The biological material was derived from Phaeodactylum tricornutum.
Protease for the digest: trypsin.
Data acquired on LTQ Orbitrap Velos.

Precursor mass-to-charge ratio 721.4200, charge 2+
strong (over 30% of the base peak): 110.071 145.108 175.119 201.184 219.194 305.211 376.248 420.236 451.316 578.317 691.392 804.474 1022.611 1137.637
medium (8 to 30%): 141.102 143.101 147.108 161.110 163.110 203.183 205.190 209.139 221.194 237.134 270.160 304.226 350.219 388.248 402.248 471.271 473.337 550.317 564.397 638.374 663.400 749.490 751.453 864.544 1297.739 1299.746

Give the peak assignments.
y1 +R at 175.119, y3 +LN at 402.248, y5 +HV at 638.374, y6 +I at 751.453, y7 +L at 864.544, y9 +SA at 1022.611, b1 +[iTRAQ8plex]-D at 420.236, b3 +SA at 578.317, b4 +L at 691.392, b5 +I at 804.474, b6++ +H at 471.271, a3 at 550.317, a4 at 663.400, internal IHV at 350.219, imm H at 110.071, intact tag at 305.211

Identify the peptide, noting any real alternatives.
[iTRAQ8plex]-DSALIHVLNR 99%

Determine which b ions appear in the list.
b1, b3, b4, b5 and b6.